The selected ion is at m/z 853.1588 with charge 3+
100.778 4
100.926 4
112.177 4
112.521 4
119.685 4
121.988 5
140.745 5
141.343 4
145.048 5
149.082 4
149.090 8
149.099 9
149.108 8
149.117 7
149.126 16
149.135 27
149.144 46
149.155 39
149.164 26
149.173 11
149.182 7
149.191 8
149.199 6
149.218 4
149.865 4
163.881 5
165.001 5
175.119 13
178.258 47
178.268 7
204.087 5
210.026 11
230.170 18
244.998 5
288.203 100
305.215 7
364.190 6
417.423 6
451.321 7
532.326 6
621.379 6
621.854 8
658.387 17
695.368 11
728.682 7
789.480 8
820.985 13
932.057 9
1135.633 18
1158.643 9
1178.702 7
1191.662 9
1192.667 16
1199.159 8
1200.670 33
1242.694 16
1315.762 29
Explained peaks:
175.119 → y1+
288.203 → y2+
1178.702 → y7+
1315.762 → y8+
658.387 → y8++
932.057 → y10++
695.368 → b4+
1242.694 → b6+
621.854 → b6++
1135.633 → b12++
305.215 → tag ion
Match: [TMTpro]-FAGDK[TMTpro]DHLTK[TMTpro]EDLR (confidence 90%)
PTMs: a TMTpro tag on the N-terminus, a TMTpro tag on K5 and a TMTpro tag on K10
Monoisotopic mass: 2556.4482 Da
Mass error: +2.5 ppm
Cleavages seen: 5 of 13
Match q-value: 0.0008
Organism: Mus musculus
Observed mass: 2556.455 Da
Residues whose order the peaks leave open: F1-D4, K5-D6, L8-D12

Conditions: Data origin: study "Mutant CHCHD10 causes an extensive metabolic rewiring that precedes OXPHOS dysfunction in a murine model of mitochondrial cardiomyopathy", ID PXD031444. The sample was sourced from Mus musculus. Sample conditions: material: heart. The protein sample was treated with trypsin for digestion. For these measurements the instrument was Orbitrap Fusion Lumos and fragmentation was done by HCD.